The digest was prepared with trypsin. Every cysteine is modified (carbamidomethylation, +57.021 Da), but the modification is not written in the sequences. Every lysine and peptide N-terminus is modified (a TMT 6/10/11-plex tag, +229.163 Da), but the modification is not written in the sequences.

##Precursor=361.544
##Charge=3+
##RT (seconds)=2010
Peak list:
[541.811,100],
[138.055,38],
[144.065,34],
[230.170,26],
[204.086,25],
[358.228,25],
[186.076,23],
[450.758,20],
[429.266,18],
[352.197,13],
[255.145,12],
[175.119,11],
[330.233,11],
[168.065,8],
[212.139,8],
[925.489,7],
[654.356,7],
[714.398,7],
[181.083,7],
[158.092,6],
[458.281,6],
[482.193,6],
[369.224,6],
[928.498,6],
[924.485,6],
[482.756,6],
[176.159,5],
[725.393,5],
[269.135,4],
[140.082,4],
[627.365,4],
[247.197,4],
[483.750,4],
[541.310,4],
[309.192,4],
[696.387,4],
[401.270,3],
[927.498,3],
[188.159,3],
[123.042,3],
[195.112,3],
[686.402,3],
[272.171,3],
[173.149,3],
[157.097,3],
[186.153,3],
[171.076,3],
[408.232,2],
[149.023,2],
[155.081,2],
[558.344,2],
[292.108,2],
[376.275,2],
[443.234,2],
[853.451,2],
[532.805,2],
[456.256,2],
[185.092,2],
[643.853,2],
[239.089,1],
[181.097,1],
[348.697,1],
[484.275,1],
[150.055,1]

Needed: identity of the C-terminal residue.
It is arginine (R).

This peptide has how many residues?
It has 8 residues.

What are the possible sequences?
QAPTSPPR - 0.99

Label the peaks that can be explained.
158.092 y1-17; 175.119 y1; 230.170 tag ion; 255.145 y2-17; 272.171 y2; 330.233 a1; 352.197 y3-17; 358.228 b1; 369.224 y3; 401.270 a2; 429.266 b2; 456.256 y4; 541.811 precursor(2+); 627.365 b4; 654.356 y6; 686.402 a5; 696.387 b5-18; 714.398 b5; 725.393 y7